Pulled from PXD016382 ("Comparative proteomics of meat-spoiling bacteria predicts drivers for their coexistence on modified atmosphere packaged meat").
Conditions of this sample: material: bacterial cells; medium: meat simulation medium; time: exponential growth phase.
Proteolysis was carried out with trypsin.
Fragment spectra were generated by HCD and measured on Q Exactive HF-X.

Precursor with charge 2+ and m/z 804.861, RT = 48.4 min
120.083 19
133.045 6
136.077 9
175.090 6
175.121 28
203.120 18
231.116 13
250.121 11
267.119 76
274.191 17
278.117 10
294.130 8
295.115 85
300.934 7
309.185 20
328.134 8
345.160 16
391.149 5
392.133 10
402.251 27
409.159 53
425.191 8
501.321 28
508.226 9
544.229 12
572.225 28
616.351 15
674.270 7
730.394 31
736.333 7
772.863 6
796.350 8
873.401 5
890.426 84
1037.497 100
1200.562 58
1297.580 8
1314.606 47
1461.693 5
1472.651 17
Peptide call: M[Oxidation]FNYFC[Carbamidomethyl]NDVQVR
Assignment confidence: near certain
Mods: oxidation on M1 and carbamidomethylation on C6 | Intensity explained: 89% | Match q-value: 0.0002 | Residues the ladder does not order: M1-F2
Annotation: {"immonium F": 120.083, "immonium C(cam)": 133.045, "immonium Y": 136.077, "y1+": 175.121, "b2-CH4SO+": 231.116, "internal NY-CO": 250.121, "a2+": 267.119, "y2+": 274.191, "internal NY": 278.117, "b2+": 295.115, "b3-CH4SO+": 345.160, "b3-H2O+": 391.149, "b3-NH3+": 392.133, "y3+": 402.251, "b3+": 409.159, "internal FNY": 425.191, "y4+": 501.321, "b4-CH4SO+": 508.226, "a4+": 544.229, "b4+": 572.225, "y5+": 616.351, "y6+": 730.394, "p-CH4SO++": 772.863, "p-NH3++": 796.350, "y7-NH3+": 873.401, "y7+": 890.426, "y8+": 1037.497, "y9+": 1200.562, "y10-NH3+": 1297.580, "y10+": 1314.606}